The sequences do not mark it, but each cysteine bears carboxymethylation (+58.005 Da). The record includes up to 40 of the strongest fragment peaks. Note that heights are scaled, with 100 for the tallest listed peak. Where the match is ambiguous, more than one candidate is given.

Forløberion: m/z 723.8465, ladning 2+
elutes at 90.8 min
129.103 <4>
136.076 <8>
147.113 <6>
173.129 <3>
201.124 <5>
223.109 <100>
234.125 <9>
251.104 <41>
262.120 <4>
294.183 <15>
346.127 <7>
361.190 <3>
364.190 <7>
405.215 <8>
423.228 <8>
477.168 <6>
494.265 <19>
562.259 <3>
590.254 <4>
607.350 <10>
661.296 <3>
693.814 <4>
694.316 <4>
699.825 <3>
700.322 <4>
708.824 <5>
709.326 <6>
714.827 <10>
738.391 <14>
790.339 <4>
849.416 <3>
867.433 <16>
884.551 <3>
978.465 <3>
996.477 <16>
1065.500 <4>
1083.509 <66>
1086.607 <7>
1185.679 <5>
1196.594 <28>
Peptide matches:
#1 SYLSEEMIAEFK - high
Mods: none | Precursor error: +2.5 ppm | Bonds covered: 10 of 11 | Order not fixed by the main ion series: S1-Y2
Peak identities: y1-H2O 129.103 | Imm-Y 136.076 | y1 147.113 | int(LS-CO) 173.129 | int(LS) 201.124 | a2 223.109 | b2 251.104 | y2 294.183 | int(SEE) 346.127 | y6-NH3++ 361.190 | b3 364.190 | y3-H2O 405.215 | y3 423.228 | int(SEEM) 477.168 | y4 494.265 | b5-H2O 562.259 | y5 607.350 | y6 738.391 | y7-H2O 849.416 | y7 867.433 | y8-H2O 978.465 | y8 996.477 | y9-H2O 1065.500 | y9 1083.509 | y10 1196.594

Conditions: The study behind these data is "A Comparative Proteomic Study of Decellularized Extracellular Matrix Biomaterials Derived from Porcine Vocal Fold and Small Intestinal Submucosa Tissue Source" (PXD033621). Sample: Sus scrofa. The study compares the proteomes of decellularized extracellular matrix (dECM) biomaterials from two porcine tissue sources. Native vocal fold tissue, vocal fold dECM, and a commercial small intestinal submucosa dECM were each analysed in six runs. Conditions of this sample: material: vocal fold; treatment: decellularized. Cleaved with trypsin. The peptides were measured on Orbitrap Fusion.